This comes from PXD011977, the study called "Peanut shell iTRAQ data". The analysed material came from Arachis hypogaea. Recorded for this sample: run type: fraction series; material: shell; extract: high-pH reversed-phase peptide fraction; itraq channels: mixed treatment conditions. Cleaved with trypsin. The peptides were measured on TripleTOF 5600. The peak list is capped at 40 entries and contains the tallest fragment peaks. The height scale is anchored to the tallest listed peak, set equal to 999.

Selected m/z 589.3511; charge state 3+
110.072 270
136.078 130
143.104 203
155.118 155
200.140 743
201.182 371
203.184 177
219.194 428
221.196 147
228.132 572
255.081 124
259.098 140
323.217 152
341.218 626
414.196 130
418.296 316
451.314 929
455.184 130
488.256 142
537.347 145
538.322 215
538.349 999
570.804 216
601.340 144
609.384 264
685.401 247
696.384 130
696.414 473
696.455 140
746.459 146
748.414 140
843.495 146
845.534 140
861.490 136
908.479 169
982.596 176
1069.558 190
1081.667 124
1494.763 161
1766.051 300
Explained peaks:
| m/z | ion |
|---|---|
| 685.401 | y7+ |
| 418.296 | b1+ +(itraq8)-I |
| 746.459 | b5+ |
| 845.534 | b6+ +V |
| 982.596 | b7+ +H |
| 1081.667 | b8+ +V |
| 1766.051 | precursor+ |
| 110.072 | imm. H |
Candidates: {"(itraq8)-ILASGVHVVVGTPGR": 0.90}
Mods: an iTRAQ 8-plex tag on the N-terminus
Formula: C72[13C]7H136N23[15N]O21
Monoisotopic mass: 1765.0517 Da
Cleavages seen: 5 of 14
Neutral mass: 1765.031 Da
Stretches of unproven order: L2-G5, V9-R15